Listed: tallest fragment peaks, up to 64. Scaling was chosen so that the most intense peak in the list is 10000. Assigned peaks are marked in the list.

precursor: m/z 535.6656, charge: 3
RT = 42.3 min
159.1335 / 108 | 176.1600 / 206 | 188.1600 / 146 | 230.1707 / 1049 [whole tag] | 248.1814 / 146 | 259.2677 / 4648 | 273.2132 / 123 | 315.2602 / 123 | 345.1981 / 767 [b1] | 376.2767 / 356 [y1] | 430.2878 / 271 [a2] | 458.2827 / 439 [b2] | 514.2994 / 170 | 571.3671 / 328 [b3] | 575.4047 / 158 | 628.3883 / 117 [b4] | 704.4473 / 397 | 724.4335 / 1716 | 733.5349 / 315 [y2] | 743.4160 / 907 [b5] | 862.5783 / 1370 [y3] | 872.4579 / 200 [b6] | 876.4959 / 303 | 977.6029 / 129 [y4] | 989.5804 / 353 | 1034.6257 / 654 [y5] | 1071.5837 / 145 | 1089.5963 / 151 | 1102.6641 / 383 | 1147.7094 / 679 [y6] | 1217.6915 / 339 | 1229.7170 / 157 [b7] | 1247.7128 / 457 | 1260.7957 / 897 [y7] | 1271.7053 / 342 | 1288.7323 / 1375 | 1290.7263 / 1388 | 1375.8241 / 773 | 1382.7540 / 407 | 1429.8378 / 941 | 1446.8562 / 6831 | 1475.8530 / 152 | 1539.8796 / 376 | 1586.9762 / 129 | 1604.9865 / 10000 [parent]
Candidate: (tmt)-DILGDEK(tmt)K(tmt)
Chance of being right: 0.99
PTMs: a TMT 6/10/11-plex tag on the N-terminus, a TMT 6/10/11-plex tag on K7 and a TMT 6/10/11-plex tag on K8 | Chemical formula: C63[13C]12H128N13[15N]3O21 | Share of listed intensity explained: 45% | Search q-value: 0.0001 | Neutral mass: 1603.975 Da | Order taken from the database: none

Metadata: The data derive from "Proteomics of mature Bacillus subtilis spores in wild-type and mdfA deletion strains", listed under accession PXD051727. Sample species: Bacillus subtilis PY79. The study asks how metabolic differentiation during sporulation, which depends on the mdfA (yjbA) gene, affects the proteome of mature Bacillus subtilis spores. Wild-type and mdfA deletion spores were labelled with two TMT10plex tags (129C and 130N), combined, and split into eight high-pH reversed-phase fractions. Conditions of this sample: strain: PY79; material: mature spores; extract: high pH reversed-phase peptide fraction; fraction: 4. Digest: trypsin. The experiment used Orbitrap Fusion as its mass spectrometer.